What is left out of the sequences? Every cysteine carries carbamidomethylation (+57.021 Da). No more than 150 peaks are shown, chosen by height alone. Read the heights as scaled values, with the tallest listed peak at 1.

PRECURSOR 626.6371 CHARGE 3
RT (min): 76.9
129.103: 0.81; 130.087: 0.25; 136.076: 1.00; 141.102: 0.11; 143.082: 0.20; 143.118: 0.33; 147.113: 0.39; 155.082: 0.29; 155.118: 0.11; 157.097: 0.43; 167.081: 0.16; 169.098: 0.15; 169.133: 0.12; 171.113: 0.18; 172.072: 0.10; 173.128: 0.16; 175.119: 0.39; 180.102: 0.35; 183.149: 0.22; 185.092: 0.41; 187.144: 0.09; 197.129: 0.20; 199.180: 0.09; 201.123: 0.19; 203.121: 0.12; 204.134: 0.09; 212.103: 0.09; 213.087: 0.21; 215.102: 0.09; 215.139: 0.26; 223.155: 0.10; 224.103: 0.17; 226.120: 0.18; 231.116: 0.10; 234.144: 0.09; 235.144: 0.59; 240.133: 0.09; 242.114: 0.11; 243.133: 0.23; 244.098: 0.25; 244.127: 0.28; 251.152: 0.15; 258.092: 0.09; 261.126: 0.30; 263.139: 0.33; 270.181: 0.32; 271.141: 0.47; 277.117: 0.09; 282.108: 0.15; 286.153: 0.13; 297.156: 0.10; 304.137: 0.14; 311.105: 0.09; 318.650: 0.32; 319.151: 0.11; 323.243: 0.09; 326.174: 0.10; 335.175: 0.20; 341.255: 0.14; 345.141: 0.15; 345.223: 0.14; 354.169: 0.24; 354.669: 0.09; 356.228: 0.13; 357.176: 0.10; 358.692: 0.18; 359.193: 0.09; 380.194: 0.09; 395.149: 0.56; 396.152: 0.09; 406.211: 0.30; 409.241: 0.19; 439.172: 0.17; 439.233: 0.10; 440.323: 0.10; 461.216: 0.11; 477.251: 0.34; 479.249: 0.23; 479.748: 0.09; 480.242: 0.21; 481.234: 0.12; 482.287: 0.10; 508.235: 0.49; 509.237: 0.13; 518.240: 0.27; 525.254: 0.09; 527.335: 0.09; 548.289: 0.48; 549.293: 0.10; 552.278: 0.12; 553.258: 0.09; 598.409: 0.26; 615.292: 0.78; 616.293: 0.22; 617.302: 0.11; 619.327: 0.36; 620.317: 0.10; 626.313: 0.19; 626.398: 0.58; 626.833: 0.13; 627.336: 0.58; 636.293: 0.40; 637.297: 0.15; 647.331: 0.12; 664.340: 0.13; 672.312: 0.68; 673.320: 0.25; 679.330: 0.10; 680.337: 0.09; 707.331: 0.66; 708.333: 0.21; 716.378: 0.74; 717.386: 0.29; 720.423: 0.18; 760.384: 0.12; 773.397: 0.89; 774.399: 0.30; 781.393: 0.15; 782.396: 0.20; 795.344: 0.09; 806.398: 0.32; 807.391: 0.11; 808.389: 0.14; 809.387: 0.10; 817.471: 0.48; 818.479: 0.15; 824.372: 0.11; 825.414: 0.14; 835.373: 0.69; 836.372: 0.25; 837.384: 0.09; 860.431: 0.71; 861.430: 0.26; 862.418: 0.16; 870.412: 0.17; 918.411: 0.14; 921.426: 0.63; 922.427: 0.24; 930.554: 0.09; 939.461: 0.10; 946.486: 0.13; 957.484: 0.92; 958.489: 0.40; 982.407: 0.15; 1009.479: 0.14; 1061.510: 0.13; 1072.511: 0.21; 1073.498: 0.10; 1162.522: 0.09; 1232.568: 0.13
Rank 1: PCHIQAVDPSGPAAAAGMK [secure]
Elemental formula: C79H128N24O25S2
Theoretical neutral mass: 1876.8924 Da
Error: -1.6 ppm
Share of listed intensity explained: 44%
Protein match: DEP domain-containing mTOR-interacting protein (DEPTOR, Q8TB45)
Organism: Homo sapiens
Order taken from the database: P1-C2, G17-M18
Assignments:
147.113 y1
335.175 y3
406.211 y4
477.251 y5
548.289 y6
619.327 y7
716.378 y8
358.692 y8^2+
773.397 y9
860.431 y10
957.484 y11
479.249 y11^2+
1072.511 y12
258.092 b2
395.149 b3
508.235 b4
636.293 b5
318.650 b5^2+
707.331 b6
354.169 b6^2+
806.398 b7
921.426 b8
461.216 b8^2+
553.258 b10^2+
1162.522 b11
129.103 y1-18
130.087 y1-17
261.126 y2-17
480.242 a4
939.461 prec^2+
224.103 int PSG-18
226.120 int GPA
240.133 int PAA
242.114 int PSG
271.141 int AAAG
297.156 int GPAA
439.233 int PAAAAG
319.151 b5^2+ isotope
354.669 b6^2+ isotope
359.193 y8^2+ isotope
396.152 b3 isotope
479.748 y11^2+ isotope
509.237 b4 isotope
549.293 y6 isotope
637.297 b5 isotope
708.333 b6 isotope
717.386 y8 isotope
774.399 y9 isotope
861.430 y10 isotope
922.427 b8 isotope
958.489 y11 isotope

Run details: The analysed material came from Homo sapiens. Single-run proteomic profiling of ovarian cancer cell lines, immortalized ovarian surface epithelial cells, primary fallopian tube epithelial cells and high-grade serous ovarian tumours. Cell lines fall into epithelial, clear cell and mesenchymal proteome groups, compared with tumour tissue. Experimental condition: material: cell line; strain: JHOS4. Peptides were produced with trypsin as the protease. Fragmented using HCD.